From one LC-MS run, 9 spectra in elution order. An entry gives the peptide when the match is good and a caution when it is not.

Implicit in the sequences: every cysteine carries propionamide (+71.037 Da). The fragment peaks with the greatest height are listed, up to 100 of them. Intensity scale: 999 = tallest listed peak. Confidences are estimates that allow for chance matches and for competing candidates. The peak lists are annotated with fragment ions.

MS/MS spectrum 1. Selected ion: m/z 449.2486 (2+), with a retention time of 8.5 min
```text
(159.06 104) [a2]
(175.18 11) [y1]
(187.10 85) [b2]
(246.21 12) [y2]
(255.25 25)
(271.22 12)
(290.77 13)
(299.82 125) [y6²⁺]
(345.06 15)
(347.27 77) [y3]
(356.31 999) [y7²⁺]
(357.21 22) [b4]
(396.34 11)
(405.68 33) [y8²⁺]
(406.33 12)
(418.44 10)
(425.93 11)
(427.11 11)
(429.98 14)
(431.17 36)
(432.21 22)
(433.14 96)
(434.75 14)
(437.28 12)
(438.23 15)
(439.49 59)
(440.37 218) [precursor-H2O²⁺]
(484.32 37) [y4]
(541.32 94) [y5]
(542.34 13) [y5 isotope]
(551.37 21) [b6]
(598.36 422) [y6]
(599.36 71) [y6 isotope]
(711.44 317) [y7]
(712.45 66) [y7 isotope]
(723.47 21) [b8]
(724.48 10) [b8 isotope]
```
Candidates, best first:
  SVIGGHTAR | 99%
Bond coverage: 8 of 8
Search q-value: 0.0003
Residues whose order the peaks leave open: none

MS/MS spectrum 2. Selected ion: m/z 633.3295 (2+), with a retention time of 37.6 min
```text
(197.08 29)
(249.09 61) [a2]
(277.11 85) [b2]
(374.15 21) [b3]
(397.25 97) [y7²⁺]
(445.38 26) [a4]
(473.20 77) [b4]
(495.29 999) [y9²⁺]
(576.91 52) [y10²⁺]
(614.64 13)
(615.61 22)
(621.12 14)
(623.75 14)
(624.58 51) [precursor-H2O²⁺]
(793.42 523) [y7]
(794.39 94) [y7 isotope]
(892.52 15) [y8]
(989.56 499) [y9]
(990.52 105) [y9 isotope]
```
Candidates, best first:
  IYPVPGYATER | 90%
Bond coverage: 4 of 10
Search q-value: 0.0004
Residues whose order the peaks leave open: P5-R11

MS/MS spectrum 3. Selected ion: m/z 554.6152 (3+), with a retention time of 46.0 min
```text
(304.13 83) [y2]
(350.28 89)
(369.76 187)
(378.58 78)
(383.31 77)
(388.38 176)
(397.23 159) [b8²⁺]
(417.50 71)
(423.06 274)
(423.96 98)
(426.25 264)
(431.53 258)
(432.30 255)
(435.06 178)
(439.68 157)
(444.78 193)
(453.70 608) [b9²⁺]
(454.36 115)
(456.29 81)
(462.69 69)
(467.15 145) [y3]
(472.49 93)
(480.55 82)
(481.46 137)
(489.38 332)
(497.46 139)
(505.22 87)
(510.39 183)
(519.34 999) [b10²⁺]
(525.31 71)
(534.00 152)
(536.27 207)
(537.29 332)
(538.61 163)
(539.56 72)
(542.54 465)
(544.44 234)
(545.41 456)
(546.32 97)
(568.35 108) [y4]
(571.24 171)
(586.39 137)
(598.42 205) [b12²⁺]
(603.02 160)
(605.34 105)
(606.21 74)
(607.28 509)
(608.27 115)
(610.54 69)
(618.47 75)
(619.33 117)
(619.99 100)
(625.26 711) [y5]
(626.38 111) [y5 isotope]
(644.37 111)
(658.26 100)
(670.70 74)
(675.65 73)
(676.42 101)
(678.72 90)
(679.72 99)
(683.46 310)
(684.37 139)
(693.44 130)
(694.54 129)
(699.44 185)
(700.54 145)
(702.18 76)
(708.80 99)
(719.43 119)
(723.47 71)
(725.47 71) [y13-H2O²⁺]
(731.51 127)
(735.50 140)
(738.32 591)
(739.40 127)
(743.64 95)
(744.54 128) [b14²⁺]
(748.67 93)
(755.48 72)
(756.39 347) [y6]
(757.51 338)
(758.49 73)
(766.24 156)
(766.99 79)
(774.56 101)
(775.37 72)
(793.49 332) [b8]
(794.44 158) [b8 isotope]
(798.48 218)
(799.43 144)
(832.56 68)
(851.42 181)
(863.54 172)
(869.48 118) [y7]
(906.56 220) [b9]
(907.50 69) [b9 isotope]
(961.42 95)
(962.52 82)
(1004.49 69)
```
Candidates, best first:
  GHVLGETVLMGTYER | 99%
Bond coverage: 7 of 14
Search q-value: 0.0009
Residues whose order the peaks leave open: G1-V8

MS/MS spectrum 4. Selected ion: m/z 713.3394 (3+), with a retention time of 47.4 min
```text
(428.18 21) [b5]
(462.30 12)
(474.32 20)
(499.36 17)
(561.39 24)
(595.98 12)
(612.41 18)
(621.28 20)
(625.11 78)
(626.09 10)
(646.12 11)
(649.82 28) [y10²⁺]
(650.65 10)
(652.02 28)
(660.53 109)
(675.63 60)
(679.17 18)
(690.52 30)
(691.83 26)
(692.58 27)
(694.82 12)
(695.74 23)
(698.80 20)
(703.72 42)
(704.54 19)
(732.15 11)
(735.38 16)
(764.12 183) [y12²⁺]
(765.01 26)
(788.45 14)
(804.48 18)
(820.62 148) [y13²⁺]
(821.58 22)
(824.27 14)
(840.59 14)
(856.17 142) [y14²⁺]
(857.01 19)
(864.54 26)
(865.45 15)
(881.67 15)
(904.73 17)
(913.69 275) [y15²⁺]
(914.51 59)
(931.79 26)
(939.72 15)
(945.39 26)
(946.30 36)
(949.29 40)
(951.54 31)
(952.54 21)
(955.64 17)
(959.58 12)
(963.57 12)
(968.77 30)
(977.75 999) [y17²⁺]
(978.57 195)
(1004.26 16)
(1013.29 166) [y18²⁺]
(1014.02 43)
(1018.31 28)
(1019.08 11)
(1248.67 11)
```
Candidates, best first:
  LAGADALIDM(+15.99)NFQEDKENK | 99%
Bond coverage: 7 of 18
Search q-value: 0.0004
Residues whose order the peaks leave open: G3-A4, I8-D9, M10-K19

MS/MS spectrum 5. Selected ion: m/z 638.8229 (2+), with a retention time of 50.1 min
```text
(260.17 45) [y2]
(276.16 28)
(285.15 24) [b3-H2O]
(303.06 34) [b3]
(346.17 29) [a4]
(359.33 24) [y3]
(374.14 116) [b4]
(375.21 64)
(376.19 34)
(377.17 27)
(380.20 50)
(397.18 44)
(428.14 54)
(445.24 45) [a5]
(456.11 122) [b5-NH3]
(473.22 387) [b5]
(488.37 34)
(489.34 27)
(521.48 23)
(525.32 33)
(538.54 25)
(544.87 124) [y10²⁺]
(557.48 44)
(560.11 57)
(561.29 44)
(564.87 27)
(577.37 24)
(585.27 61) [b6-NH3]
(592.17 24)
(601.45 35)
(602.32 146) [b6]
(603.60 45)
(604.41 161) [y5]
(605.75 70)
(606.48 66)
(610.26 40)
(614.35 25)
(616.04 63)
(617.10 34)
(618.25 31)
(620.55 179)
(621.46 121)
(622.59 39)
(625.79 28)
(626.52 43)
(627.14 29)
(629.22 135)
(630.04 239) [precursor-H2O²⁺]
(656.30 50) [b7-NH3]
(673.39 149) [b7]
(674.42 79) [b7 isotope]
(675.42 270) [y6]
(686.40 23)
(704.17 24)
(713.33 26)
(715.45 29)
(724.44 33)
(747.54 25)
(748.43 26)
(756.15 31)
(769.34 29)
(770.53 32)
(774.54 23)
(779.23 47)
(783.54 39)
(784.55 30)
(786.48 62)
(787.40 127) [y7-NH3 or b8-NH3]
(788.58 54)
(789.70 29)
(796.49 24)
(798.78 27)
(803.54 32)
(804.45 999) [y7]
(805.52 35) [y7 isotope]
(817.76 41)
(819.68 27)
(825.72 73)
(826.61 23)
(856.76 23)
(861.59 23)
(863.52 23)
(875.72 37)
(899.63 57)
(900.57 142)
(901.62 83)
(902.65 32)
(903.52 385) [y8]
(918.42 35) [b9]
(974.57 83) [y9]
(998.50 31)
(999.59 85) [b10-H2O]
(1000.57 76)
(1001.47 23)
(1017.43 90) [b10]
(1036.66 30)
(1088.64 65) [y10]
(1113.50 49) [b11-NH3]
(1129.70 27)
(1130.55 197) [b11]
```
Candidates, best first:
  GMNAVEAMNVLK | 99%
Bond coverage: 9 of 11
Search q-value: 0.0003
Residues whose order the peaks leave open: G1-M2, M8-N9

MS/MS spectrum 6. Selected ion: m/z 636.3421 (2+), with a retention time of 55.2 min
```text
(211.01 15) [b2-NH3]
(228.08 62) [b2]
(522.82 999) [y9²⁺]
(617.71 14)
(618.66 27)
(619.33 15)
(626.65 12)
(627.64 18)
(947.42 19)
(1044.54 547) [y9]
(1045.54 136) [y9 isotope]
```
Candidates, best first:
  VQPPVWAEFAK | 60%

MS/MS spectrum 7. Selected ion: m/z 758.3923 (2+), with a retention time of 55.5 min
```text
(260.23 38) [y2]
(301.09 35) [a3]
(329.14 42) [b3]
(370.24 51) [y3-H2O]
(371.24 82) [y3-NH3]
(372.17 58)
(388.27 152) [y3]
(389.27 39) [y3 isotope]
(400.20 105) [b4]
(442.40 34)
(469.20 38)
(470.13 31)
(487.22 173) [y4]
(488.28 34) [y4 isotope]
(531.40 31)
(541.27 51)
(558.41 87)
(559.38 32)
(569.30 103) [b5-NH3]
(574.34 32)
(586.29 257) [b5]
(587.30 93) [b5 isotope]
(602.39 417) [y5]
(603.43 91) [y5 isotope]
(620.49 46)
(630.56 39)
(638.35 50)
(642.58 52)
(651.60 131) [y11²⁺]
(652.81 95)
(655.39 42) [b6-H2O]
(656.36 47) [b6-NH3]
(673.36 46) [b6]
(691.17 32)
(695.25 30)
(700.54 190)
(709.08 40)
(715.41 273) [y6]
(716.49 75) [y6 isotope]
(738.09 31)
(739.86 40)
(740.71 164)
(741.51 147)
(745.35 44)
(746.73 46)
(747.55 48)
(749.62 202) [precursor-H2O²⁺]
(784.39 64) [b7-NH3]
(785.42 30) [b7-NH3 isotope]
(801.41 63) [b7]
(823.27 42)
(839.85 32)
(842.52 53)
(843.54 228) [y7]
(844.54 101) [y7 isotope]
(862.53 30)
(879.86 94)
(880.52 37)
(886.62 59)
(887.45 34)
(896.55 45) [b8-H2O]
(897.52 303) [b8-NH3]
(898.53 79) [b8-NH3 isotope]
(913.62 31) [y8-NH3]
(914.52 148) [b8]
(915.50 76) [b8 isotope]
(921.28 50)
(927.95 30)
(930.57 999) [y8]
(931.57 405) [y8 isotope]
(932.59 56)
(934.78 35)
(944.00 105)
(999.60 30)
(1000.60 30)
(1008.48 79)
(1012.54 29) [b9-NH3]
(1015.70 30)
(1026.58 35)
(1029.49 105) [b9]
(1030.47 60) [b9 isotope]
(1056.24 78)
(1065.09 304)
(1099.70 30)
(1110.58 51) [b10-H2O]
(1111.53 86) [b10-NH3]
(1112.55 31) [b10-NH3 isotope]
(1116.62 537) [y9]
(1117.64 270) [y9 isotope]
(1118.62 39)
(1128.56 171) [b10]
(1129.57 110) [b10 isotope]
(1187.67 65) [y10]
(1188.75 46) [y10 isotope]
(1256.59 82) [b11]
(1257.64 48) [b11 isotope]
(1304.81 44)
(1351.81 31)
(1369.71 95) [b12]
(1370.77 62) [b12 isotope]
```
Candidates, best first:
  VDNAWSQIDVQLK | 99%
Bond coverage: 11 of 12
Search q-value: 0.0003
Residues whose order the peaks leave open: V1-D2

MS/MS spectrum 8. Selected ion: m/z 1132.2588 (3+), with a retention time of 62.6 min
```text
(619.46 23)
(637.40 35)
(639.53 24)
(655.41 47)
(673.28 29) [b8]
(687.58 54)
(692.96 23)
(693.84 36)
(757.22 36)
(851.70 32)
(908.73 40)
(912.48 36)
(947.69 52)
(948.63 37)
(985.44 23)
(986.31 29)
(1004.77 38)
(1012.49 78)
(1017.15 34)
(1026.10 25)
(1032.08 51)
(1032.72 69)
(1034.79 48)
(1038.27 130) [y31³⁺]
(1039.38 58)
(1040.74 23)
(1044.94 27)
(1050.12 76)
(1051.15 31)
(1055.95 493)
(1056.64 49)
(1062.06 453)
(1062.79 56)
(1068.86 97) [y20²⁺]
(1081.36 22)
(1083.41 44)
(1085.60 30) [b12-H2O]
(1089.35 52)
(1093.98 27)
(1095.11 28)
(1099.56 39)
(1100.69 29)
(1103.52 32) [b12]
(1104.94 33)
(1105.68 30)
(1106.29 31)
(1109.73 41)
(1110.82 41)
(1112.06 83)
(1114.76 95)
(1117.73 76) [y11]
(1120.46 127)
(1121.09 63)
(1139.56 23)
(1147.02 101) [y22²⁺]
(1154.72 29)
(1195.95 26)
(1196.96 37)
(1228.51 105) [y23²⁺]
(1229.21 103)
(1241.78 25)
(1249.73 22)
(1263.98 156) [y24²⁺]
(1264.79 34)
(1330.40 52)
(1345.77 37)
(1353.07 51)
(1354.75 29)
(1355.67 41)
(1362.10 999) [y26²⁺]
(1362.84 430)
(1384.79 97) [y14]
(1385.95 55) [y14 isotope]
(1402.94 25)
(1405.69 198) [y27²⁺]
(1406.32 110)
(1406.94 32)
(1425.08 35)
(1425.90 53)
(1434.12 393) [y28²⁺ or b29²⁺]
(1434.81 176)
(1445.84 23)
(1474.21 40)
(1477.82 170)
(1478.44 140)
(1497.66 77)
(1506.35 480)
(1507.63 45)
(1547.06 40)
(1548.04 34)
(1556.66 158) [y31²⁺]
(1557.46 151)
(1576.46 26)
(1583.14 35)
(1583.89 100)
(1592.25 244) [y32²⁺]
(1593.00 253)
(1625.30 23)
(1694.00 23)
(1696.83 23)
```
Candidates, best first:
  IVATGSGSPVAYGVLEAM(+15.99)YKPGISVEDGTVLAAR | 90%
Bond coverage: 10 of 33
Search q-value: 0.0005
Residues whose order the peaks leave open: I1-V2, T4-G7, P9-V10, G13-V14, L15-K20, P21-I23, S24-R34

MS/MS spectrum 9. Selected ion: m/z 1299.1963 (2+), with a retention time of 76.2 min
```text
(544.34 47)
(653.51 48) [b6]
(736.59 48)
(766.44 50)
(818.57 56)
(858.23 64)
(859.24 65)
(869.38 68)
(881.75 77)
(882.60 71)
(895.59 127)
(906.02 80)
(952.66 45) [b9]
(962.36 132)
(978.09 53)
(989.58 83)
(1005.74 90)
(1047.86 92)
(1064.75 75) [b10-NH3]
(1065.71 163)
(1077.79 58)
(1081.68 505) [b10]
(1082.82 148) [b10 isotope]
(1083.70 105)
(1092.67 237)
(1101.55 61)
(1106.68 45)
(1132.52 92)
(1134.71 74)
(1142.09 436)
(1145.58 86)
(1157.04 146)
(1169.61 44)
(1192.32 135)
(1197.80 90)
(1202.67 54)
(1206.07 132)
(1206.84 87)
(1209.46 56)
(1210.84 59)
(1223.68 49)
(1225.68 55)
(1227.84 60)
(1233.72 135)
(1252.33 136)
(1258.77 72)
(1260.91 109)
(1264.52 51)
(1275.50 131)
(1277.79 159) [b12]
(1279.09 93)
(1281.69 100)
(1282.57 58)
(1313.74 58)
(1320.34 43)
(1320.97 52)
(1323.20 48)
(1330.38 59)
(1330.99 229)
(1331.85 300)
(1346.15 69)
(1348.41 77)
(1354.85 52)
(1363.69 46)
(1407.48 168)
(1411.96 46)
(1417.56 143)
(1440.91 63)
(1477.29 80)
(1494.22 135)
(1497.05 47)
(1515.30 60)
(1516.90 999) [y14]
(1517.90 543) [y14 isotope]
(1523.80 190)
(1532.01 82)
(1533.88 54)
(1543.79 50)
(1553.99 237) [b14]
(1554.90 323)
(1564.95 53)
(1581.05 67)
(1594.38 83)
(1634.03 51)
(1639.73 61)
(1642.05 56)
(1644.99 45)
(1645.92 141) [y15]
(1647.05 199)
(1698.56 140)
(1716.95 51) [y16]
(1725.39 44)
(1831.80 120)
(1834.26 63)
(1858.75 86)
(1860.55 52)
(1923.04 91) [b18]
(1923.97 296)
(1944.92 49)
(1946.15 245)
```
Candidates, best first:
  IVDILVNNAEPVEFGQALFLVEPA | 90%
Bond coverage: 7 of 23
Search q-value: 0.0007
Residues whose order the peaks leave open: I1-V6, P11-V12, E13-F14, G15-L18, F19-A24

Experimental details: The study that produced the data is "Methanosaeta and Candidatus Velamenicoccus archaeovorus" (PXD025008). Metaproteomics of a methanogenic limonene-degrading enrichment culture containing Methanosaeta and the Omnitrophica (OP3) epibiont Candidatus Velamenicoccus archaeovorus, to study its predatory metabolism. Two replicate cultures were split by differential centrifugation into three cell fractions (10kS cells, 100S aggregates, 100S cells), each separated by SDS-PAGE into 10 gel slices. Recorded for this sample: run type: fraction series; organism: Methanosaeta and Candidatus Velamenicoccus archaeovorus (enrichment culture); material: cells; medium: methanogenic medium with limonene as carbon source; fraction: gel slice 10. Digestion protease: trypsin. Fragmentation: CID; instrument: LTQ Orbitrap Velos. Fragments were measured at unit resolution, so match them within 0.5 m/z.